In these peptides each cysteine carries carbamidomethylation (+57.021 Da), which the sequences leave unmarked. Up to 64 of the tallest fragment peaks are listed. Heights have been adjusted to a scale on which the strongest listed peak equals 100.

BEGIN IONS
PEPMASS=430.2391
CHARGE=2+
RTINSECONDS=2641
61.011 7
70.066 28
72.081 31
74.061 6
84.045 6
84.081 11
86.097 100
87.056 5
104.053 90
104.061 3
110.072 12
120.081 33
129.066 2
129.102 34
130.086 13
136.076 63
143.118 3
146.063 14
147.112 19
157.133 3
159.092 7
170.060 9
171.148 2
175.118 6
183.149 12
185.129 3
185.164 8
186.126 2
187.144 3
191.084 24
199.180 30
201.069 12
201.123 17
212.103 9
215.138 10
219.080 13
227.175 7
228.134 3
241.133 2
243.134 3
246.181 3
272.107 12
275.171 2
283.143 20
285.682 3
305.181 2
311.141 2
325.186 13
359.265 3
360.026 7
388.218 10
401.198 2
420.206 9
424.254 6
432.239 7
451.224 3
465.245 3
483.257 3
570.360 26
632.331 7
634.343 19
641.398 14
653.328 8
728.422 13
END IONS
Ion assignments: 147.112 y1 +K; 246.181 y2 +V; 359.265 y3 +L; 570.360 y5 +PN; 285.682 y5 2+; 641.398 y6 +A; 728.422 y7 +S; 219.080 b2 +MS; 129.102 y1-H2O; 130.086 y1-NH3; 201.069 b2-H2O; 272.107 b3-H2O; 191.084 a2; 212.103 PN internal; 228.134 NL internal; 325.186 PNL internal; 424.254 PNLV internal; 70.066 Imm-P; 72.081 Imm-V; 84.081 Imm-K-NH3; 86.097 Imm-L/I; 87.056 Imm-N; 104.053 Imm-M
Putative peptide: MSAPNLVK, 99%
Modified residues: none; Calculated mass: 858.4633 Da; Share of listed intensity explained: 56%; Bond coverage: 6 of 7

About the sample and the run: Proteins were subjected to digestion with trypsin.